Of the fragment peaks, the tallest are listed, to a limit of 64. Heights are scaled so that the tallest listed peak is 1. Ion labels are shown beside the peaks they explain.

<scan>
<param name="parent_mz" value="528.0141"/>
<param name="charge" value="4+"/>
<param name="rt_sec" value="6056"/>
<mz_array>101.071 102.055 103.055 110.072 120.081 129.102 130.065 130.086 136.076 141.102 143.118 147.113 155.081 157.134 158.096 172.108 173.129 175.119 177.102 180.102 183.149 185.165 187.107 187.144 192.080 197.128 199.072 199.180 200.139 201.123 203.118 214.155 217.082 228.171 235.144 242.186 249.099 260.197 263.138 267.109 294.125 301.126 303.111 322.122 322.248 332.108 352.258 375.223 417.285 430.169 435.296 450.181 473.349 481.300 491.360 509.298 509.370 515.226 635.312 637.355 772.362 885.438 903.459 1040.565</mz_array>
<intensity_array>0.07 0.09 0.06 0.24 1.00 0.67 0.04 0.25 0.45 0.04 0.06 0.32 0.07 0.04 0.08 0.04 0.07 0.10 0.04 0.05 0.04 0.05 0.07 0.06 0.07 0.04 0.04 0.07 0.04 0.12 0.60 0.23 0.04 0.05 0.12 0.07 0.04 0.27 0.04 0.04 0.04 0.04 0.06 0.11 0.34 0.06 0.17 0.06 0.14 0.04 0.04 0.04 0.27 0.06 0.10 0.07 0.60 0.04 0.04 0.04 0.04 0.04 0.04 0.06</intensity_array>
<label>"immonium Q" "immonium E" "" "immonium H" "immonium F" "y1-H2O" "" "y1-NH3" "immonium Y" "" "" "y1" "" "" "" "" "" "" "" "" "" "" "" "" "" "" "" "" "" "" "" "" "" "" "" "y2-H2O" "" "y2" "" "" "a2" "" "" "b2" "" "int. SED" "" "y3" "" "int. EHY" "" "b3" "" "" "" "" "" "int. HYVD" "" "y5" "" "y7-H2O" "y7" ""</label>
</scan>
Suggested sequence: (+43.01)-FMQASEDLLKEHYVDLK
Chance of being right: 0.90
Matched intensity: 47%; Bonds covered: 7 of 16

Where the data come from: The sample was prepared from Homo sapiens. The sample: strain: HUVEC (primary human umbilical vein endothelial cells); material: endothelial cells; extract: cytoplasmic protein fraction; treatment: untreated control; method: Q Exactive, data-dependent acquisition, label-free. Digested with trypsin. Method used for fragmentation: HCD.